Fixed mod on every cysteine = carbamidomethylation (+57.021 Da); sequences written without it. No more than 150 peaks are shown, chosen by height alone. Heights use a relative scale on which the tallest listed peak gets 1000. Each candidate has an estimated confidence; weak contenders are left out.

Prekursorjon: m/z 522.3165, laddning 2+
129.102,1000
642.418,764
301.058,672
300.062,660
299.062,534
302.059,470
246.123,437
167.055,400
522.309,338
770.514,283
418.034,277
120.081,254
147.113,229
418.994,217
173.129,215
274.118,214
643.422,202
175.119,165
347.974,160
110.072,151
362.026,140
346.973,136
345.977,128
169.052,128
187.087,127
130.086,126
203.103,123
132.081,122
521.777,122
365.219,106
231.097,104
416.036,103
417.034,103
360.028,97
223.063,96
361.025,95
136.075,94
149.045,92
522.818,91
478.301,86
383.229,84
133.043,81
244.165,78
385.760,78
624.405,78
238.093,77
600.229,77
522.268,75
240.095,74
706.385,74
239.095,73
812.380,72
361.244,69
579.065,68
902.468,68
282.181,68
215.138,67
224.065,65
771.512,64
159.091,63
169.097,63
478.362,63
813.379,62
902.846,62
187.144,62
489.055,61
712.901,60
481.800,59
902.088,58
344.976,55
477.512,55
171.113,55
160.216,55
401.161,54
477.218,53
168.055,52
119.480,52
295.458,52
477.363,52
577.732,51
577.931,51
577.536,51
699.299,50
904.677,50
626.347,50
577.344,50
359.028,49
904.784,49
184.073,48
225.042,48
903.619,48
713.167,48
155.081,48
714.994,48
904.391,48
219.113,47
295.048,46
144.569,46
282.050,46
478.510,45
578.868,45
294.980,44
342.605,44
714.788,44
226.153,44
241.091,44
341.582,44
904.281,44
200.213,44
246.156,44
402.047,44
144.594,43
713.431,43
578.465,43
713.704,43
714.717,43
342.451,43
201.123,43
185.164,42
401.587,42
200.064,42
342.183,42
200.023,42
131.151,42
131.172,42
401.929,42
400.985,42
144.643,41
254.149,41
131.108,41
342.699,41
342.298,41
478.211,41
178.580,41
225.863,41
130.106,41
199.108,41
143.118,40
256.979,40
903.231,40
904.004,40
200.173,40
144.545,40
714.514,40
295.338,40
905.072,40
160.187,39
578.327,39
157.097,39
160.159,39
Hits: {"SWKPAITIK": 0.90}
Modifications: none | Formula: C50H82N12O12 | Precursor error: +0.9 ppm | Matched intensity: 24% | Cleavages seen: 4 of 8 | Protein: SUMO-conjugating enzyme UBC9 (A0A0F7SRW8) | Location: 102-110 | Organism: Phaffia rhodozyma
Labelled peaks:
m/z 129.102: y1-H2O
m/z 642.418: y6
m/z 246.123: a2
m/z 770.514: y7
m/z 147.113: y1
m/z 274.118: b2
m/z 643.422: y6 13C
m/z 130.086: y1-NH3
m/z 385.760: y7^2+
m/z 624.405: y6-H2O
m/z 361.244: y3
m/z 771.512: y7 13C
m/z 159.091: imm W
m/z 130.106: y1-H2O 13C

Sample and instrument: Sample from Phaffia rhodozyma. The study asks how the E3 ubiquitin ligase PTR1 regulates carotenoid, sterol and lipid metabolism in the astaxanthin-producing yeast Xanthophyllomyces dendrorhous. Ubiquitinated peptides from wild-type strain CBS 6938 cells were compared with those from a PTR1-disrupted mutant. Conditions of this sample: strain: CBS 6938; material: cells; time: 12 h culture; extract: K-ε-GG ubiquitin remnant peptide enrichment. Proteins were subjected to digestion with trypsin. Acquired on Q Exactive HF-X with HCD.